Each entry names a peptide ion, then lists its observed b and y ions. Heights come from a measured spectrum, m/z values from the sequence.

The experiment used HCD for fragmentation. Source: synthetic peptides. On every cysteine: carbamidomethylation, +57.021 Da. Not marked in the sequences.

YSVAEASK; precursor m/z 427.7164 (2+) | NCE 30
(147.113,13%) (y1)
(234.145,20%) (y2)
(251.103,36%) (b2)
(253.134,1%) (y5^2+)
(302.669,3%) (y6^2+)
(305.182,27%) (y3)
(350.171,1%) (b3)
(421.208,1%) (b4)
(434.225,20%) (y4)
(505.262,75%) (y5)
(604.330,88%) (y6)
(691.362,100%) (y7)

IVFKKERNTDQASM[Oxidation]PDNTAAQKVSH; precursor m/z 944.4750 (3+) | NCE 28
(156.077,37%) (y1)
(213.160,18%) (b2)
(243.109,51%) (y2)
(584.291,38%) (y11^2+)
(616.343,37%) (b10^2+)
(680.373,22%) (b11^2+)
(715.891,23%) (b12^2+)
(759.407,43%) (b13^2+)
(832.925,100%) (b14^2+)
(955.496,23%) (y9)
(1082.029,19%) (b19^2+)
(1167.575,84%) (y11)
(1172.551,24%) (y21^2+)
(1181.576,17%) (b21^2+)
(1295.158,25%) (b23^2+)

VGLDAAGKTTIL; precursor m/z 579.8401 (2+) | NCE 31
(132.102,80%) (y1)
(157.097,55%) (b2)
(245.186,46%) (y2)
(270.181,31%) (b3)
(385.208,38%) (b4)
(456.245,17%) (b5)
(632.398,90%) (y6)
(703.435,66%) (y7)
(774.472,65%) (y8)
(813.446,23%) (b9)
(889.499,87%) (y9)
(914.494,100%) (b10)
(1027.578,20%) (b11)
(1059.604,51%) (y11)

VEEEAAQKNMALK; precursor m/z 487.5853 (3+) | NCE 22
(147.113,1%) (y1)
(229.118,21%) (b2)
(260.197,1%) (y2)
(331.234,1%) (y3)
(352.710,1%) (y6^2+)
(358.161,1%) (b3)
(452.258,1%) (y8^2+)
(500.241,1%) (b9^2+)
(552.298,6%) (y10^2+)
(558.241,1%) (b5)
(576.317,1%) (y5)
(601.280,1%) (b11^2+)
(616.819,100%) (y11^2+)
(629.278,1%) (b6)
(681.340,65%) (y12^2+)
(704.412,1%) (y6)
(832.471,1%) (y7)
(903.508,1%) (y8)
(974.545,1%) (y9)

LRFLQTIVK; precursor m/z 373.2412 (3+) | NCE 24
(135.600,1%) (b2^2+)
(147.113,32%) (y1)
(180.136,3%) (y3^2+)
(209.134,5%) (b3^2+)
(230.660,6%) (y4^2+)
(246.181,55%) (y2)
(265.676,3%) (b4^2+)
(270.192,23%) (b2)
(294.689,2%) (y5^2+)
(329.705,15%) (b5^2+)
(351.231,1%) (y6^2+)
(359.265,27%) (y3)
(380.229,6%) (b6^2+)
(417.261,74%) (b3)
(424.766,1%) (y7^2+)
(460.313,100%) (y4)
(486.305,1%) (b8^2+)
(502.816,13%) (y8^2+)
(530.345,80%) (b4)
(588.372,20%) (y5)
(658.404,19%) (b5)
(701.456,1%) (y6)
(759.451,8%) (b6)
(872.535,2%) (b7)

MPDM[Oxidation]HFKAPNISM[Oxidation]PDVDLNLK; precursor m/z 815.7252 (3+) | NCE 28
(147.113,14%) (y1)
(244.166,2%) (y4^2+)
(260.197,4%) (y2)
(344.127,4%) (b3)
(457.253,17%) (y8^2+)
(487.324,14%) (y4)
(530.771,5%) (y9^2+)
(593.263,12%) (b10^2+)
(649.805,19%) (b11^2+)
(693.321,13%) (b12^2+)
(701.419,4%) (y6)
(736.377,16%) (y13^2+)
(766.838,24%) (b13^2+)
(771.895,3%) (y14^2+)
(775.290,4%) (b6)
(872.878,10%) (b15^2+)
(903.385,4%) (b7)
(909.477,4%) (y16^2+)
(913.499,100%) (y8)
(922.412,4%) (b16^2+)
(974.422,11%) (b8)
(978.006,5%) (y17^2+)
(979.926,11%) (b17^2+)
(1036.468,13%) (b18^2+)
(1060.534,12%) (y9)
(1093.489,4%) (b19^2+)
(1147.566,21%) (y10)
(1298.602,3%) (b11)

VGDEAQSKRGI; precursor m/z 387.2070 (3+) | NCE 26
(132.102,1%) (y1)
(157.097,3%) (b2)
(189.123,1%) (y2)
(272.124,1%) (b3)
(280.679,1%) (y5^2+)
(344.709,1%) (y6^2+)
(345.224,2%) (y3)
(380.227,7%) (y7^2+)
(401.167,1%) (b4)
(408.198,1%) (b8^2+)
(444.749,13%) (y8^2+)
(472.204,1%) (b5)
(473.319,2%) (y4)
(502.262,14%) (y9^2+)
(530.773,100%) (y10^2+)
(560.352,10%) (y5)
(688.410,6%) (y6)
(759.447,4%) (y7)
(888.490,1%) (y8)

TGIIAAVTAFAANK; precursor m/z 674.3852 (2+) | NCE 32
(147.113,11%) (y1)
(159.076,13%) (b2)
(261.156,24%) (y2)
(272.160,100%) (b3)
(332.193,23%) (y3)
(385.245,13%) (b4)
(403.230,26%) (y4)
(456.282,14%) (b5)
(527.319,15%) (b6)
(550.298,24%) (y5)
(621.336,24%) (y6)
(626.387,4%) (b7)
(722.383,51%) (y7)
(727.435,2%) (b8)
(821.452,41%) (y8)
(892.489,66%) (y9)
(945.540,2%) (b10)
(963.526,79%) (y10)
(1076.610,39%) (y11)
(1087.615,2%) (b12)

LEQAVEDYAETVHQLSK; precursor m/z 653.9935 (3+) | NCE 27
(147.113,16%) (y1)
(234.145,9%) (y2)
(243.134,88%) (b2)
(371.193,23%) (b3)
(475.287,7%) (y4)
(506.775,8%) (y9^2+)
(541.298,15%) (b5)
(588.306,16%) (y10^2+)
(612.346,16%) (y5)
(645.820,39%) (y11^2+)
(710.341,83%) (y12^2+)
(759.875,35%) (y13^2+)
(795.394,100%) (y14^2+)
(812.462,16%) (y7)
(859.423,66%) (y15^2+)
(907.434,8%) (b16^2+)
(923.945,21%) (y16^2+)
(941.505,12%) (y8)
(1012.542,10%) (y9)
(1175.605,8%) (y10)
(1290.632,9%) (y11)

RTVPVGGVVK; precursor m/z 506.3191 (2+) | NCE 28
(147.113,54%) (y1)
(246.181,40%) (y2)
(305.687,6%) (b6^2+)
(334.198,16%) (b7^2+)
(357.224,6%) (b3)
(383.732,5%) (b8^2+)
(459.293,8%) (y5)
(553.346,6%) (b5)
(655.414,8%) (y7)
(667.389,46%) (b7)
(766.457,100%) (b8)
(855.530,6%) (y9)
(865.525,61%) (b9)

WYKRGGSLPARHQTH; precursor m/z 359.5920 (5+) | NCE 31
(156.077,100%) (y1)
(257.124,15%) (y2)
(282.816,33%) (y7^3+)
(346.187,4%) (b5^2+)
(375.194,30%) (y6^2+)
(418.214,9%) (b7^2+)
(423.720,71%) (y7^2+)
(439.569,4%) (y12^3+)
(480.262,4%) (y8^2+)
(482.268,9%) (y13^3+)
(522.242,3%) (y4)
(636.852,3%) (b11^2+)
(678.343,3%) (y5)
(691.367,14%) (b5)
(749.380,5%) (y6)

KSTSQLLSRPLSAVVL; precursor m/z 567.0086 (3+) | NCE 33
(132.102,54%) (y1)
(216.134,2%) (b2)
(231.170,31%) (y2)
(317.182,1%) (b3)
(323.182,1%) (b6^2+)
(379.724,1%) (b7^2+)
(404.214,1%) (b4)
(501.291,5%) (b9^2+)
(532.273,5%) (b5)
(549.817,1%) (b10^2+)
(606.359,4%) (b11^2+)
(645.357,72%) (b6)
(649.875,12%) (b12^2+)
(685.394,100%) (b13^2+)
(734.928,79%) (b14^2+)
(758.441,62%) (b7)
(784.462,12%) (b15^2+)
(1001.574,3%) (b9)
(1369.780,1%) (b13)

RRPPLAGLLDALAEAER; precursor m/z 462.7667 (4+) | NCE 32
(157.108,1%) (b2^2+)
(175.119,7%) (y1)
(288.143,1%) (y5^2+)
(304.162,2%) (y2)
(310.703,1%) (b5^2+)
(313.210,1%) (b2)
(344.685,1%) (y6^2+)
(346.222,1%) (b6^2+)
(374.732,2%) (b7^2+)
(375.199,13%) (y3)
(410.262,1%) (b3)
(431.275,12%) (b8^2+)
(487.817,7%) (b9^2+)
(504.241,18%) (y4)
(545.330,100%) (b10^2+)
(575.278,37%) (y5)
(580.849,44%) (b11^2+)
(637.391,8%) (b12^2+)
(672.909,2%) (b13^2+)
(688.362,4%) (y6)
(737.430,1%) (b14^2+)
(748.458,1%) (b7)
(759.400,1%) (y7)
(861.542,1%) (b8)
(874.427,1%) (y8)
(1160.690,1%) (b11)

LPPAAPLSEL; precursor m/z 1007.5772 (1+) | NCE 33
(132.102,1%) (y1)
(211.144,62%) (b2)
(261.145,3%) (y2)
(308.197,12%) (b3)
(348.177,14%) (y3)
(379.234,27%) (b4)
(450.271,78%) (b5)
(461.261,4%) (y4)
(547.324,23%) (b6)
(558.313,100%) (y5)
(629.350,20%) (y6)
(660.408,11%) (b7)
(700.388,1%) (y7)
(747.440,4%) (b8)
(797.440,15%) (y8)
(876.483,9%) (b9)
(894.493,90%) (y9)